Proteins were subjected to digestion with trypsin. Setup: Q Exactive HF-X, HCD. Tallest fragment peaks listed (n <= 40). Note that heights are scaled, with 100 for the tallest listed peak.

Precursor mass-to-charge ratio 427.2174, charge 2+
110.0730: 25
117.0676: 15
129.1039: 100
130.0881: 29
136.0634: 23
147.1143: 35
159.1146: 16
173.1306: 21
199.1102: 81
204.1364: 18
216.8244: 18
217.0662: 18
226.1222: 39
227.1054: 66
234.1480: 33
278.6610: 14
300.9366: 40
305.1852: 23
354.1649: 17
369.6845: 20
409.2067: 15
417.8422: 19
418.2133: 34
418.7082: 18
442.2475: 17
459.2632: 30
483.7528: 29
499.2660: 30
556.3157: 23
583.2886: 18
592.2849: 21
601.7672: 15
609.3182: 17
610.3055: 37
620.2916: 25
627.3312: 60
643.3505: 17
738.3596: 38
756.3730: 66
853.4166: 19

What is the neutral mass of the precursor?
The calculation (m/z − 1.00728) × 2 returns 852.420 Da.

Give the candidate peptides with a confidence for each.
PEQGHASK
Assignment confidence: 0.99

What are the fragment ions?
110.0730 H immonium, 129.1039 y1-H2O, 130.0881 y1-NH3, 147.1143 y1, 199.1102 a2, 227.1054 b2, 234.1480 y2, 305.1852 y3, 354.1649 b7^2, 369.6845 y7-H2O^2, 418.2133 precursor-H2O^2, 418.7082 precursor-NH3^2, 442.2475 y4, 499.2660 y5, 609.3182 y6-H2O, 610.3055 y6-NH3, 620.2916 b6, 627.3312 y6, 738.3596 y7-H2O, 756.3730 y7

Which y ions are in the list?
y1, y2, y3, y4, y5, y6 and y7.

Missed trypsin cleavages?
Count: 0.

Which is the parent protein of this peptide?
Large ribosomal subunit protein uL3 (rplC, A0AB35FZU8, Leuconostoc gelidum), residues 64 to 71 (not unique: other genes encoding it, 2).